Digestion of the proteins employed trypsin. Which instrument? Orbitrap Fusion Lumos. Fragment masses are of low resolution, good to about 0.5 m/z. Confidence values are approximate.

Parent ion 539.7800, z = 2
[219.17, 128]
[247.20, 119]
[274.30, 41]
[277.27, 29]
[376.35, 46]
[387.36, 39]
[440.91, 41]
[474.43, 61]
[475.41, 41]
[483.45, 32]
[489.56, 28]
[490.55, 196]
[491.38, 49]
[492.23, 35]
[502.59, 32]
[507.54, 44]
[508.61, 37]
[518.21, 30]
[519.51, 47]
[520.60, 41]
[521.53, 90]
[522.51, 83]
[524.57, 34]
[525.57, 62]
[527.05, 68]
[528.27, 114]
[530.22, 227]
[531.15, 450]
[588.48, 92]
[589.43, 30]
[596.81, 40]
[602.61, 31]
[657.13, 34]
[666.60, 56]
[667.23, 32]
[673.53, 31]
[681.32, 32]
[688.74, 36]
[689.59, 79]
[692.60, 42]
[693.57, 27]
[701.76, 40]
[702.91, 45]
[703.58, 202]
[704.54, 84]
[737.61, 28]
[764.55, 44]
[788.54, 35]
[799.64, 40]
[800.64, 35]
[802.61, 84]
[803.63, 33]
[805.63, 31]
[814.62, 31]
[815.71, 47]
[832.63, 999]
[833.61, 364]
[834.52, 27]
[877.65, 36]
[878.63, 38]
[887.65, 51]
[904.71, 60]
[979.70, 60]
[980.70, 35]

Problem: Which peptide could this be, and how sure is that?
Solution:
- VFEDNSLVR	0.99

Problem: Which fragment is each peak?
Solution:
832.63,y7+
531.15,prec-H2O++
833.61,y7+ iso1
703.58,y6+
490.55,y8++
219.17,a2+
247.20,b2+
588.48,y5+
704.54,y6+ iso1
474.43,y4+
904.71,b8+
979.70,y8+
887.65,b8-NH3+
491.38,b4+
376.35,b3+
692.60,b6+
274.30,y2+
387.36,y3+
788.54,b7-NH3+
980.70,y8+ iso1
814.62,y7-H2O+
805.63,b7+
589.43,y5+ iso1

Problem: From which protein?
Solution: 4-hydroxy-4-methyl-2-oxoglutarate aldolase (SELMODRAFT_133175, D8T6M3), residues 45 to 53 (shared; other genes: 1).